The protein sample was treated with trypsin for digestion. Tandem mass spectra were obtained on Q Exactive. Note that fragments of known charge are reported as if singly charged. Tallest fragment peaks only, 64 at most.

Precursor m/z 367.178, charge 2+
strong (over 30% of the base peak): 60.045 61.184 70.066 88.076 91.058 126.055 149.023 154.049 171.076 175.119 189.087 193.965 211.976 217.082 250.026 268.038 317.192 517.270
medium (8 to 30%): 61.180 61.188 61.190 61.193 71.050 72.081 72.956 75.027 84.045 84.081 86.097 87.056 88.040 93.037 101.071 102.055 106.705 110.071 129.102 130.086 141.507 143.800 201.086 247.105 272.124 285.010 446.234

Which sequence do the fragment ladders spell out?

Charge 2+ and m/z 367.178 put the neutral mass of the precursor at 732.341 Da.

y series | from C-terminus | start H2O + H+ (19.018):
y1 175.119: +156.101 = R
y3 317.192: +142.073 = a gap consistent with A + A
y4 446.234: +129.042 = E
y5 517.270: +71.036 = A
End of the y ladder to MH+: 216.08 = tentatively D + T, or E + S, order unknown

Combined: [216.08]AE[142.073]R. These steps give only the mass of each gap.

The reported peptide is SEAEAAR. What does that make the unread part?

216.08 Da is SE, whose residues add up to 216.075.
142.073 Da is AA, whose residues add up to 142.074.
The whole peptide comes to 732.340 Da, against 732.341 measured.

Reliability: 0.95
Peak identities:
175.119,y1
317.192,y3
446.234,y4
517.270,y5
217.082,b2
60.045,a1
189.087,a2
272.124,int(AEA)
84.045,E-H2O immonium
102.055,E immonium